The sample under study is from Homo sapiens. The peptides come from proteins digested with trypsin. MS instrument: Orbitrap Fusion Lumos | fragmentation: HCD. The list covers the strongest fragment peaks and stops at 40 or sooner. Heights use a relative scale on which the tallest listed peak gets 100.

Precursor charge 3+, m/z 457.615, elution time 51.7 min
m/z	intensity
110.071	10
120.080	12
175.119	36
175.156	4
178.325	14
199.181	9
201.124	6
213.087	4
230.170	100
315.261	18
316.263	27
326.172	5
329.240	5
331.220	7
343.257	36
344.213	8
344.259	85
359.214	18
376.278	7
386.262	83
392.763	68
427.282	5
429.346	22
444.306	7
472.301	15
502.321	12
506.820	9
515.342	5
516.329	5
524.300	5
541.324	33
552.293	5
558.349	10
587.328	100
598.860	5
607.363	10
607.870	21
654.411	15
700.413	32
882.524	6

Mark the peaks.
- y1 +R, 175.119
- y2 +R, 331.220
- y3 +I, 444.306
- y4 +N, 558.349
- y6²⁺ +LL, 392.763
- y8²⁺ +ID, 506.820
- b1 +[TMT6plex]-E, 359.214
- b2 +I, 472.301
- b3 +D, 587.328
- b4 +L, 700.413
- b8²⁺, 598.860
- y3-NH3, 427.282
- y4-NH3, 541.324
- y5-NH3, 654.411
- y7-NH3, 882.524
- whole tag, 230.170

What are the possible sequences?
[TMT6plex]-EIDLLNIRR (0.99)